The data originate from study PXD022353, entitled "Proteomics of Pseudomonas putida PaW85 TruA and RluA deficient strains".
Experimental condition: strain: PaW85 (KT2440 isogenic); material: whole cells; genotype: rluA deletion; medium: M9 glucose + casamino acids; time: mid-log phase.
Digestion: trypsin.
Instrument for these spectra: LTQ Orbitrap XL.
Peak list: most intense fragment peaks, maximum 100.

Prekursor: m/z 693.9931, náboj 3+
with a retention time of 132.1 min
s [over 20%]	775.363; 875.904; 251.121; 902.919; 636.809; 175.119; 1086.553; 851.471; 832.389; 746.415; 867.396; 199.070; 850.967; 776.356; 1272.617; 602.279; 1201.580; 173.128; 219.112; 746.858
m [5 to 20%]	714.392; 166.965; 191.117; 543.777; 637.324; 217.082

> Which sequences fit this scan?
ESISNGGYADGSLDKFYTR (99%)

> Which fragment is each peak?
y14^2 at 775.363 | y16^2 at 875.904 | y11^2 at 636.809 | y1 at 175.119 | y9 at 1086.553 | y15^2 at 832.389 | y16-17^2 at 867.396 | b2-18 at 199.070 | y11 at 1272.617 | y10 at 1201.580 | y13^2 at 746.858 | y5 at 714.392 | y9^2 at 543.777 | b2 at 217.082

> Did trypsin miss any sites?
Cleavage was missed after K15, for a total of 1.

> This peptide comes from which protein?
Helicase HerA central domain-containing protein (PP_4448, Q88EL4), residues 331 to 349.